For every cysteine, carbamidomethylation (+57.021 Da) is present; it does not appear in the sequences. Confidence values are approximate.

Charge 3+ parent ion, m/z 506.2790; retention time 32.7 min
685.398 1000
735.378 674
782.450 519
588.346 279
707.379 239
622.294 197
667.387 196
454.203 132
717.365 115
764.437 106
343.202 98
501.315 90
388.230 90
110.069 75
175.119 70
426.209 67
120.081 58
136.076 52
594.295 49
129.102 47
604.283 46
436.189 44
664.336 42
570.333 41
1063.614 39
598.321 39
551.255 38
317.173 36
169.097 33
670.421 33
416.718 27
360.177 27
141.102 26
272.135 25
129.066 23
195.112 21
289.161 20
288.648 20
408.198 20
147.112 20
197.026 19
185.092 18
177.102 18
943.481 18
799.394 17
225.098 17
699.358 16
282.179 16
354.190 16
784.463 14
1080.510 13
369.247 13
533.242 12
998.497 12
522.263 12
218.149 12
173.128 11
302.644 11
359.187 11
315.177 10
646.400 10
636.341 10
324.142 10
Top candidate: AGTSHPALPPSLVNR
Probability correct: 99%
Modifications: none | Molecular formula: C66H109N21O20 | Calculated mass: 1515.8158 Da | Cleavages seen: 11 of 14 | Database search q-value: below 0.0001 | Protein: Transcription factor Iwr1 domain-containing protein (SMACR_07072, A0A8S8ZN71) | Position in protein: 208-222 | Organism: Sordaria macrospora | Measured neutral mass: 1515.815 Da | Stretches of unproven order: A1-G2, T3-H5
Identified fragments: 175.119 y1, 289.161 y2, 388.230 y3, 501.315 y4, 588.346 y5, 685.398 y6, 343.202 y6++, 782.450 y7, 129.066 b2, 454.203 b5, 551.255 b6, 622.294 b7, 735.378 b8, 416.718 b9++, 272.135 y2-NH3, 570.333 y5-H2O, 667.387 y6-H2O, 764.437 y7-H2O, 436.189 b5-H2O, 533.242 b6-H2O, 604.283 b7-H2O, 302.644 b7-H2O++, 717.365 b8-H2O, 359.187 b8-H2O++, 998.497 b11-H2O, 426.209 a5, 594.295 a7, 707.379 a8, 141.102 int(PA-CO), 169.097 int(PA), 185.092 int(PS), 195.112 int(PP), 225.098 int(SH), 282.179 int(PAL)

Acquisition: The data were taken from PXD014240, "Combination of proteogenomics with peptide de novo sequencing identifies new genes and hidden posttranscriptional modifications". Sample: Sordaria macrospora. Sample conditions: strain: R19027 (wild type); genotype: wild type; genome: PRJNA391581; material: mycelium; time: 7 days; medium: BMM liquid medium; method: trypsin digestion, pH 8. Digestion protease: trypsin.